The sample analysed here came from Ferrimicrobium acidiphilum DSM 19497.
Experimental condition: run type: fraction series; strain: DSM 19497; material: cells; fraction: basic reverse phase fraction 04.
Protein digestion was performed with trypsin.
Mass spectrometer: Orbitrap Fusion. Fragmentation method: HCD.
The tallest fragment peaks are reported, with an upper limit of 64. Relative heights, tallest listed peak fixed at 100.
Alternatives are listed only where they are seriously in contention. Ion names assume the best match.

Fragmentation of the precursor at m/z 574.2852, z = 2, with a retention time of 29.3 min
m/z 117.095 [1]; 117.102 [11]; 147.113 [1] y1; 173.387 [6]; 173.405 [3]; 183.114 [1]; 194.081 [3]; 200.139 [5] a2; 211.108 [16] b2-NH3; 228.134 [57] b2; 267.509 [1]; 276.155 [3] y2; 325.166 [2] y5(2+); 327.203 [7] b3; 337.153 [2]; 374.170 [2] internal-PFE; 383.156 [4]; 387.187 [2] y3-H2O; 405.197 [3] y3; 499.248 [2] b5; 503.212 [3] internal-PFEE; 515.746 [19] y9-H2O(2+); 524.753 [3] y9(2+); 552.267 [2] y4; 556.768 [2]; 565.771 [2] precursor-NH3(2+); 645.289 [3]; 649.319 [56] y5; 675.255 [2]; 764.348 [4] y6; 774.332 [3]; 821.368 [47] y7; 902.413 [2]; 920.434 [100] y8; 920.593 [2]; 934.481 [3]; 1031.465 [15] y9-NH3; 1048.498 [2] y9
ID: VQVGDPFEEK (confident, 99%)
Chemical formula: C51H78N12O18
Calculated mass: 1146.5557 Da
Cleavages seen: 9 of 9
From protein: Phosphoribosylformylglycinamidine synthase subunit PurL (purL, A0A0D8FVE9)
Specificity: one end was not made by the enzyme
Residues whose order the peaks leave open: none